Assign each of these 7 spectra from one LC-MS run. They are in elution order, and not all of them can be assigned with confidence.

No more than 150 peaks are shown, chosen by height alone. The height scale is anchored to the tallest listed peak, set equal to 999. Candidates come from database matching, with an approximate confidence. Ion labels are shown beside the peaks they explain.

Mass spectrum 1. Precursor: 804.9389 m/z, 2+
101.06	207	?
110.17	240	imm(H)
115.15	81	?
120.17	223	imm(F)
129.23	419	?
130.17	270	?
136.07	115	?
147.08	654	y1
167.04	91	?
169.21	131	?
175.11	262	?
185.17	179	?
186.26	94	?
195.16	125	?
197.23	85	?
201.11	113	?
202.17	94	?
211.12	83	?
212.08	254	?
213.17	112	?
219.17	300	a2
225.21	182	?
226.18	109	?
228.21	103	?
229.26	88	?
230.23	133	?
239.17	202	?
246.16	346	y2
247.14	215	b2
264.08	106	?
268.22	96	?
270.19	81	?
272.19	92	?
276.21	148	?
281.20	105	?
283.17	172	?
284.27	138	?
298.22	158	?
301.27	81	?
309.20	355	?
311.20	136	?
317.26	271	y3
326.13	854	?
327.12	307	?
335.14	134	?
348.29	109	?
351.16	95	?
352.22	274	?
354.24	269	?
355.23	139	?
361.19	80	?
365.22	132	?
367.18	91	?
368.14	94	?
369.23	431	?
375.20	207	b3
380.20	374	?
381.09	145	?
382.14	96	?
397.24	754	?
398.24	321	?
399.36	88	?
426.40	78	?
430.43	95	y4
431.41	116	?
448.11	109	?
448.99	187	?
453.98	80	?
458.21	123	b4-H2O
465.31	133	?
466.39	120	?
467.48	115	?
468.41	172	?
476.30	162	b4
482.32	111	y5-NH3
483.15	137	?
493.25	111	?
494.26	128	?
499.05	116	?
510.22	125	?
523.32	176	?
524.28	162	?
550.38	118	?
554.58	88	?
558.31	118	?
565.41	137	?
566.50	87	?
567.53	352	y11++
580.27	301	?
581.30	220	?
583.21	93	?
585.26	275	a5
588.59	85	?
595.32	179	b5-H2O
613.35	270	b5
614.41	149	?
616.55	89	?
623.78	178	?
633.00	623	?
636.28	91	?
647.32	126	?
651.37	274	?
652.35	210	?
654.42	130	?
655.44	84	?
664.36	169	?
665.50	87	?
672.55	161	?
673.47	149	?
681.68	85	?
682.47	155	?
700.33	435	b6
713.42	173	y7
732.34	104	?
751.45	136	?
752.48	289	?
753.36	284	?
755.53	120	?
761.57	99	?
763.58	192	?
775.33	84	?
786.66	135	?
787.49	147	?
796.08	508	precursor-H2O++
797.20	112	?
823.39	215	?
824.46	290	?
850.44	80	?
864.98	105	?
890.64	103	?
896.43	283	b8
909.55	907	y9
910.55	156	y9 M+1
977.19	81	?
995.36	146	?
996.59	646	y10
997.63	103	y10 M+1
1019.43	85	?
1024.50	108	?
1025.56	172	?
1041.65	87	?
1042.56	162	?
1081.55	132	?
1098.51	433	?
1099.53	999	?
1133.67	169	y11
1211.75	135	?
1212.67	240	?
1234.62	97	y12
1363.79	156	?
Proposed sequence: VFQTHSPVVDS(-18.01)IAVK [low, 55%]; alternatively VFQTHSPVVD(-18.01)SIAVK [very low, 30%]
The fragments leave the site open.

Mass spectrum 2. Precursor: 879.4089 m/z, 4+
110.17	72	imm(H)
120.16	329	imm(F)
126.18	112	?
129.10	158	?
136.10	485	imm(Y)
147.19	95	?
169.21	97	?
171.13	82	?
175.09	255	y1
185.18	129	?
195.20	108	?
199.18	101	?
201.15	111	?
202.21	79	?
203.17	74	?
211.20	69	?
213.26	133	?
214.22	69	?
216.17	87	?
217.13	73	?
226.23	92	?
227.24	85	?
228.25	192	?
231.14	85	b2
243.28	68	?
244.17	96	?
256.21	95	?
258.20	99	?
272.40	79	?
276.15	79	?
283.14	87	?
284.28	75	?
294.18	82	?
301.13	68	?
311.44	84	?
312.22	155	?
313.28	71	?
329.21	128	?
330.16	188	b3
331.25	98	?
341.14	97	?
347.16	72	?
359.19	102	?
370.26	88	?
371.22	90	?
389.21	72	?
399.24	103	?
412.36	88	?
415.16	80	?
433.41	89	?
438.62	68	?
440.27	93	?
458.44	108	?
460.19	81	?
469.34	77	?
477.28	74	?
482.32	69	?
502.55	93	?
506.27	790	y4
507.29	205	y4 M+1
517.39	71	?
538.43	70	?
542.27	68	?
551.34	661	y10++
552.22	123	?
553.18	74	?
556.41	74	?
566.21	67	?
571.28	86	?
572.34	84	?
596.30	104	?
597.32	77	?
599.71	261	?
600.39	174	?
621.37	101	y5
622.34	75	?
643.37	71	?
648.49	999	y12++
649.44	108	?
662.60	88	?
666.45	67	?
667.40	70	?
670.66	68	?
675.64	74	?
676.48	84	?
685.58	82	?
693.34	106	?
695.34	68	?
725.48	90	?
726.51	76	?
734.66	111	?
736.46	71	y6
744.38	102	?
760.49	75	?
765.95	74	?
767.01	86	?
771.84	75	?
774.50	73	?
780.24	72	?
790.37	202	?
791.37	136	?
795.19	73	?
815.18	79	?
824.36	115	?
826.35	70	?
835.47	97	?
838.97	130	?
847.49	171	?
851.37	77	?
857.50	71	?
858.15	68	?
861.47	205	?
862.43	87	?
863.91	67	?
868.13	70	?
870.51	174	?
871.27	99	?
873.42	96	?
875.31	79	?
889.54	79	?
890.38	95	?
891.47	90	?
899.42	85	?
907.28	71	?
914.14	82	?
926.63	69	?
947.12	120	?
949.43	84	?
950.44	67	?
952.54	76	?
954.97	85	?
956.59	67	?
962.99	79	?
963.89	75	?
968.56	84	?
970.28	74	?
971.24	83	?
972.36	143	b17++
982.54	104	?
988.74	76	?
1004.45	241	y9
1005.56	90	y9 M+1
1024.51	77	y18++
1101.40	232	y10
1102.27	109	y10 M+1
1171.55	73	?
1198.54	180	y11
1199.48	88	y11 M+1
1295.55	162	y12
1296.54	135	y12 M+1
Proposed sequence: ETVQPFHSPEESVNSQFYLPPPPGNDDPAYR [very high, 99%]

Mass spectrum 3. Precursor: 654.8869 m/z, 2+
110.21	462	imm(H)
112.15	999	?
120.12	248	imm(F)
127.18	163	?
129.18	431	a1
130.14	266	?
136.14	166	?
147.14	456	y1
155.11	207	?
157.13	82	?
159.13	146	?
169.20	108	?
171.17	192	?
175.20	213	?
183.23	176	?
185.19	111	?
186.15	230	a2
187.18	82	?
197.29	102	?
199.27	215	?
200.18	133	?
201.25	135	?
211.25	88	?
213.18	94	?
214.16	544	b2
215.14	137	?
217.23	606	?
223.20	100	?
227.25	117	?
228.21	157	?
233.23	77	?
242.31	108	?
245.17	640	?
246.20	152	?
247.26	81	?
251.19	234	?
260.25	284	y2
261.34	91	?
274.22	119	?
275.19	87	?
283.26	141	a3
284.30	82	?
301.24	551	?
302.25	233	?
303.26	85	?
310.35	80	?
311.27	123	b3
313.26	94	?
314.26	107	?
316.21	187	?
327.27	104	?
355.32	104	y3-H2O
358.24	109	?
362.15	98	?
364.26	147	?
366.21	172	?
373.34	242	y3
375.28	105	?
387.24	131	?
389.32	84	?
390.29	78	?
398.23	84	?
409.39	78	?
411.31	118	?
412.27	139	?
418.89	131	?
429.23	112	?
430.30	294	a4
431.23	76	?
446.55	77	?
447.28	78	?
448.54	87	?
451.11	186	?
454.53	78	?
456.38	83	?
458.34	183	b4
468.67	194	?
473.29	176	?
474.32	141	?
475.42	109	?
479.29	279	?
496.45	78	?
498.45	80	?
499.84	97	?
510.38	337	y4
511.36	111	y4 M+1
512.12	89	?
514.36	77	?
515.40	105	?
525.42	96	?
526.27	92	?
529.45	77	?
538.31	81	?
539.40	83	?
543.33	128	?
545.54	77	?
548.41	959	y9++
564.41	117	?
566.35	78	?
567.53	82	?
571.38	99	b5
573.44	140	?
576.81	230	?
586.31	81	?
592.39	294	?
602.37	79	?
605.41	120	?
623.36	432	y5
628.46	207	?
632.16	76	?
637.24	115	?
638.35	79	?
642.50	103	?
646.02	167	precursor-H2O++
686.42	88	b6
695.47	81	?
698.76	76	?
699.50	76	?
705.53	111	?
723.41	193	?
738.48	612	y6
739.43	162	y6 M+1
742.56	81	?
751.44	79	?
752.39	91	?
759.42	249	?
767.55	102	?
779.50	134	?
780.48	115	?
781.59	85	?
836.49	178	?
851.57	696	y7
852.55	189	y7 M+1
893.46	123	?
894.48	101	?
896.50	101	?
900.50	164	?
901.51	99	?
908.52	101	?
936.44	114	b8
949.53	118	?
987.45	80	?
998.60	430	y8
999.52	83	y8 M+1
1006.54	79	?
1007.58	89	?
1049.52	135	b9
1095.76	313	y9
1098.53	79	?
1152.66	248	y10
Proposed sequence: K(+27.99)GPFIDLHLLK [high, 85%]

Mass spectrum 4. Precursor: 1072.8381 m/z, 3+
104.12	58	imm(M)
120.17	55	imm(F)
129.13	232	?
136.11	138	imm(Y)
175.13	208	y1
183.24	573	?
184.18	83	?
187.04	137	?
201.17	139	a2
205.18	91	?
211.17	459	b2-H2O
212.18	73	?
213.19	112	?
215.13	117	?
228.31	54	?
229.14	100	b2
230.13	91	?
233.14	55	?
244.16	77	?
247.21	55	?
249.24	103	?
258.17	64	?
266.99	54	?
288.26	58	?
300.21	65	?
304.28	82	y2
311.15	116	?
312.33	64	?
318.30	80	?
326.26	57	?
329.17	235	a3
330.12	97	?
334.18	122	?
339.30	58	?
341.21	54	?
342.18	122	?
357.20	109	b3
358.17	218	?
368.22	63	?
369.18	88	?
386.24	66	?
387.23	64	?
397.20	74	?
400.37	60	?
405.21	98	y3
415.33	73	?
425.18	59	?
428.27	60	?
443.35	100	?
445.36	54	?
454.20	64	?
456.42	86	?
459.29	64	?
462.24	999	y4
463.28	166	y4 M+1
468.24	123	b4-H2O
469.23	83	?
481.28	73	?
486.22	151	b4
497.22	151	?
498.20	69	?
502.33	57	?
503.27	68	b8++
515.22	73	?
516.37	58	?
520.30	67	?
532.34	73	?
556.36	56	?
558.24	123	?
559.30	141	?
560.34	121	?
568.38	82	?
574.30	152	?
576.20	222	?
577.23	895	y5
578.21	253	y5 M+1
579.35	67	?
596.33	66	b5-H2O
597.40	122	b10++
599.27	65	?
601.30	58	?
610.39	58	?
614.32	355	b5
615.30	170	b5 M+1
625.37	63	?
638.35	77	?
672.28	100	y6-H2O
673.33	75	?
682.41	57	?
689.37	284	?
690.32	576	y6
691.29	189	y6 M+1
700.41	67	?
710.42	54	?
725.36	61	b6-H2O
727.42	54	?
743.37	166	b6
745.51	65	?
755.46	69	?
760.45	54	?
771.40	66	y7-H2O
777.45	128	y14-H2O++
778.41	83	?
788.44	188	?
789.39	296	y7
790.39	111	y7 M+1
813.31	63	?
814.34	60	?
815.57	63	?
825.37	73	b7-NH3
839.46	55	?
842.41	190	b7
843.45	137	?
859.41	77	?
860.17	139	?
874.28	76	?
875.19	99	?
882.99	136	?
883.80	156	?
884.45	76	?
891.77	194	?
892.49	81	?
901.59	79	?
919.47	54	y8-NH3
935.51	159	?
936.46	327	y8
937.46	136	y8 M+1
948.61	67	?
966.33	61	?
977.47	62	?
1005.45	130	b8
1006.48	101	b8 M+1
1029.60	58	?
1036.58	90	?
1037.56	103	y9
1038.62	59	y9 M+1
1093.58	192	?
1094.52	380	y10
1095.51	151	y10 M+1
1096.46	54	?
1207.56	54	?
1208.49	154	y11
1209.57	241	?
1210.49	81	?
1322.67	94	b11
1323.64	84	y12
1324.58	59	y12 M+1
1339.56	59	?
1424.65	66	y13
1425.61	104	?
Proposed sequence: DIKEQEVYMGEIPLM(+15.99)TDNGTFVIN(+0.98)GTER [high, 85%]

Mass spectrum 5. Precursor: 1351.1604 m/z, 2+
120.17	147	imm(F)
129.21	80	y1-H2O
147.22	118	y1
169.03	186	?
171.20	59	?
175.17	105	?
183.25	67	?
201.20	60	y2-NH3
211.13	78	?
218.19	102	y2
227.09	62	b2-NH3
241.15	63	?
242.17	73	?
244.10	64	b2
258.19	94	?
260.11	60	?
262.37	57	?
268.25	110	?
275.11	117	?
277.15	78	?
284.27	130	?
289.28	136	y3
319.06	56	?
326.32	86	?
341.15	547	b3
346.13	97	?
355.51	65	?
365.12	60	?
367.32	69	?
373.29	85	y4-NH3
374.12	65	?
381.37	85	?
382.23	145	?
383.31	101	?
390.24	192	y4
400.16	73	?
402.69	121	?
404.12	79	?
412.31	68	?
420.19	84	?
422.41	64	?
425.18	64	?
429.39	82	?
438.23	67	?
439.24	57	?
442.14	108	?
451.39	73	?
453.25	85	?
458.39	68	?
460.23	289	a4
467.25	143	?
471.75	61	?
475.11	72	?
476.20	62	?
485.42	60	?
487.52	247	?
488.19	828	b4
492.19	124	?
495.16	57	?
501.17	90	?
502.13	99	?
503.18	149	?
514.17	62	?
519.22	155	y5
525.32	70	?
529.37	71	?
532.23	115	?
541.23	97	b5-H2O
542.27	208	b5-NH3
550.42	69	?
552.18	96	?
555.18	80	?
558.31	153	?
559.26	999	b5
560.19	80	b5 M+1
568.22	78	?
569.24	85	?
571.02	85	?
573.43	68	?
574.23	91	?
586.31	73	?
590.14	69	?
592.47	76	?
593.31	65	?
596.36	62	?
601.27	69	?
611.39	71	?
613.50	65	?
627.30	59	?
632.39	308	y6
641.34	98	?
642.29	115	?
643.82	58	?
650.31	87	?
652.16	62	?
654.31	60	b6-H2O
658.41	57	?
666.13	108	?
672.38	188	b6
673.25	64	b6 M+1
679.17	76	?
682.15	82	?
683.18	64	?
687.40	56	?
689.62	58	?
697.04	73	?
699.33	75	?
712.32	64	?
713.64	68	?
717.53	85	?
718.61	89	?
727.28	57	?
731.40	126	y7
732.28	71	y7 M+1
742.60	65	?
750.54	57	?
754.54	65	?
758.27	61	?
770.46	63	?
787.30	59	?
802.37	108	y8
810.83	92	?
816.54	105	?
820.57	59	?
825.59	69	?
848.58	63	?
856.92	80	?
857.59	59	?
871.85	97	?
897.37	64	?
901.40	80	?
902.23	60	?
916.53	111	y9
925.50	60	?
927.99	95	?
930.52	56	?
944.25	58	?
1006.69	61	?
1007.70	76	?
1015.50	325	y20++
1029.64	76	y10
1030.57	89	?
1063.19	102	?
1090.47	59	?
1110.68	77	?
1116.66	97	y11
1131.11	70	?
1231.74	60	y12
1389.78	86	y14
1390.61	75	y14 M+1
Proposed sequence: ENN(-17.03)FALPAVNC(+57.02)VGTDSINAVLETAAK [very low, 35%]; alternatively EN(-17.03)NFALPAVNC(+57.02)VGTDSINAVLETAAK [very low, 35%]
The fragments leave the site open.

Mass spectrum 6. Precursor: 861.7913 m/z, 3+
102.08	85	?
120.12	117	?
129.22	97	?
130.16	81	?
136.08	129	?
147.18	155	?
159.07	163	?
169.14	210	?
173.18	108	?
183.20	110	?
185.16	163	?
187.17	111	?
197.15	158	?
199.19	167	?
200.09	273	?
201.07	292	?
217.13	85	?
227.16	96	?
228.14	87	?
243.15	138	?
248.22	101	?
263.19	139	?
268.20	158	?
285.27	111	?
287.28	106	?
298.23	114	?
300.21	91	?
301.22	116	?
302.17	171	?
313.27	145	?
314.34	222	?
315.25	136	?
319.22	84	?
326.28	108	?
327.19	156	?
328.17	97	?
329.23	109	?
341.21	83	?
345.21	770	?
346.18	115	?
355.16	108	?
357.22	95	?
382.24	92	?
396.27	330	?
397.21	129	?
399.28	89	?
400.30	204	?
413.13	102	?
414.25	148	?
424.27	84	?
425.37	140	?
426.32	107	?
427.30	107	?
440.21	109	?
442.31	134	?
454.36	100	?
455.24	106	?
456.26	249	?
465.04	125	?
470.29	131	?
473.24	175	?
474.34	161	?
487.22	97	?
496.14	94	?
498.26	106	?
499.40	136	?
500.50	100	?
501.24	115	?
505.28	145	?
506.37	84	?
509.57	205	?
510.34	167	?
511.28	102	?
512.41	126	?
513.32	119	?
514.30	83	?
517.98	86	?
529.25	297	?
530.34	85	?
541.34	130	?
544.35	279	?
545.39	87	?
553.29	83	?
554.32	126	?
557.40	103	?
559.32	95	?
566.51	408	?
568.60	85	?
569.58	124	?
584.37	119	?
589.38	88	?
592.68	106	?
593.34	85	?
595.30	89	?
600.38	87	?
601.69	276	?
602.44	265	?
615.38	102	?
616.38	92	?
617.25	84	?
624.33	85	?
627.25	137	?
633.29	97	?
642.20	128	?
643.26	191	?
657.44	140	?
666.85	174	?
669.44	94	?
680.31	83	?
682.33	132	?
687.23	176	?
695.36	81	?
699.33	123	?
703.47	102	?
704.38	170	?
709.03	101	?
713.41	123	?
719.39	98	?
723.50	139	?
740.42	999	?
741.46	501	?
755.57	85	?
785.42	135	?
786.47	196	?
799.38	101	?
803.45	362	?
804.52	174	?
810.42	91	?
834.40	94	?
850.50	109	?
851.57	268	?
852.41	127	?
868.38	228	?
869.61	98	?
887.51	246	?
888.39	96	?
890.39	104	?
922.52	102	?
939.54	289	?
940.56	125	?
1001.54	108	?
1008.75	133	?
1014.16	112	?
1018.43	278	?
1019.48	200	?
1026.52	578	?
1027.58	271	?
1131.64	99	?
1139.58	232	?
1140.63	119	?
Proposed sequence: no confident match

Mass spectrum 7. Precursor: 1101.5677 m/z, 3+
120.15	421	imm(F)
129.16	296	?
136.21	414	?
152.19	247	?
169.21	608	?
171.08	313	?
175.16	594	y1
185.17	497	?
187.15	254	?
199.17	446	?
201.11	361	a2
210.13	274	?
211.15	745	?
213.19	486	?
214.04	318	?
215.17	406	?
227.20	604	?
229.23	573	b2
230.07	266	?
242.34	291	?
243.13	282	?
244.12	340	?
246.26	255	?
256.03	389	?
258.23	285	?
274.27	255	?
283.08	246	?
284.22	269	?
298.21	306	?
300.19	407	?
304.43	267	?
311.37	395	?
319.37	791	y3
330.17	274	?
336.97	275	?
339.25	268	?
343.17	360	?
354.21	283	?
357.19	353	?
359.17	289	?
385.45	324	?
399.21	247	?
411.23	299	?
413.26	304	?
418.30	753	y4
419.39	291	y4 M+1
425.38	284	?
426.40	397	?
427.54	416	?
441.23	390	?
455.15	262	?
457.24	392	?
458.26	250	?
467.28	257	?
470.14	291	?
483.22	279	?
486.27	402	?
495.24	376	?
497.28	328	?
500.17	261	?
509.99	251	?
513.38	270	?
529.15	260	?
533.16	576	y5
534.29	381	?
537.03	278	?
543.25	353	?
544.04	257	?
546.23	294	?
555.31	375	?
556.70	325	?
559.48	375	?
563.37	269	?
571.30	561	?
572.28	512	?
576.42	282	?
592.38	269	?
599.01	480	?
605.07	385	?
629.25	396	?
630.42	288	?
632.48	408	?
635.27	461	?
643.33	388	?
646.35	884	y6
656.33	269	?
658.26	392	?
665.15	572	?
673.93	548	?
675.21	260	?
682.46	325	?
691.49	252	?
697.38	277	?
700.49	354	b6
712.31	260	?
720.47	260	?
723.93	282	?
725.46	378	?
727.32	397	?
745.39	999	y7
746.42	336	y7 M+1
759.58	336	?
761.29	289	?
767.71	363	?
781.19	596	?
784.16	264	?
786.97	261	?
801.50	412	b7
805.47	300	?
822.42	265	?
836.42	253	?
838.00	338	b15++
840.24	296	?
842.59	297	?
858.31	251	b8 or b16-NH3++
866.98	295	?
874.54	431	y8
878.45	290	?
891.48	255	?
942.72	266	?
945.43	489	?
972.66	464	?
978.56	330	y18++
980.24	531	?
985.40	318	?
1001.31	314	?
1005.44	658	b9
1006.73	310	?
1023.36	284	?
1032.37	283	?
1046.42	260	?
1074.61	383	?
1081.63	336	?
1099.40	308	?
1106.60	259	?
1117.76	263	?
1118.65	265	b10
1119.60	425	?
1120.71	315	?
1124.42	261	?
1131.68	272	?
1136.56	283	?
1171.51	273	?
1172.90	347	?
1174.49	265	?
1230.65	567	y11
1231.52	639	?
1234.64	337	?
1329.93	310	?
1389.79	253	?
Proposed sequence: DLSDRLTGFLNN(+0.98)ITLGELVNNQEVLDVSGR [low, 40%]; alternatively DLSDRLTGFLN(+0.98)NITLGELVNNQEVLDVSGR [very low, 30%]; alternatively DLSDRLTGFLNNITLGELVNNQEVLDVSGR selected as M+1 [very low, 5%]

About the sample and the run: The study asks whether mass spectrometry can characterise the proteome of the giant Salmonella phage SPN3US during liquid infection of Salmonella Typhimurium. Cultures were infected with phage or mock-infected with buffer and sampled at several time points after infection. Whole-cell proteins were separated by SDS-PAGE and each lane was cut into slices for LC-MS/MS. Conditions of this sample: organism: Salmonella enterica serovar Typhimurium; material: cells; medium: M9CA medium with glucose. Digest: trypsin. Data acquired on Orbitrap Fusion Lumos. Fragment tolerance: 0.5 m/z.